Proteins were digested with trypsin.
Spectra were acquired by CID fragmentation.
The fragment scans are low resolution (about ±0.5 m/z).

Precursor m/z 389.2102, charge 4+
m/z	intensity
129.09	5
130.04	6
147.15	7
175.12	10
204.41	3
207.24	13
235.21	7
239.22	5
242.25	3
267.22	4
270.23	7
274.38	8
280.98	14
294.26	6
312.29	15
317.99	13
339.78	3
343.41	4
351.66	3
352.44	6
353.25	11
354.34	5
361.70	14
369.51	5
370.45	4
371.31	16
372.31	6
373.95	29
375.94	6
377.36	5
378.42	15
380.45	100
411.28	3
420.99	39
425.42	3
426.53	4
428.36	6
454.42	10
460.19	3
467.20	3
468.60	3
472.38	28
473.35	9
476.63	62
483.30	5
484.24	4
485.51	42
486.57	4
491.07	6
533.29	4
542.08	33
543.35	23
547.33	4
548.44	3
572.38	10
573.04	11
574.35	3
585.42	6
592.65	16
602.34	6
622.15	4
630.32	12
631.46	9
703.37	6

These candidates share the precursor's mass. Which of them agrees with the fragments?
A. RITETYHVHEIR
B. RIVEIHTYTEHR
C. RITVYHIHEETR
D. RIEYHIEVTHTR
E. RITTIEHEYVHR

Answer: E

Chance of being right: 99%
Identified fragments:
* 485.51 = y7^2+
* 420.99 = y6^2+
* 542.08 = y8^2+
* 472.38 = b4
* 371.31 = b3
* 592.65 = y9^2+
* 312.29 = y2
* 280.98 = y6^3+
* 361.70 = y8^3+
* 353.25 = b3-H2O
* 572.38 = b9^2+
* 175.12 = y1
* 454.42 = b4-H2O
* 473.35 = b4 13C
* 270.23 = b2
* 585.42 = b5
* 703.37 = y5
* 242.25 = a2
* 411.28 = y3
* 574.35 = y4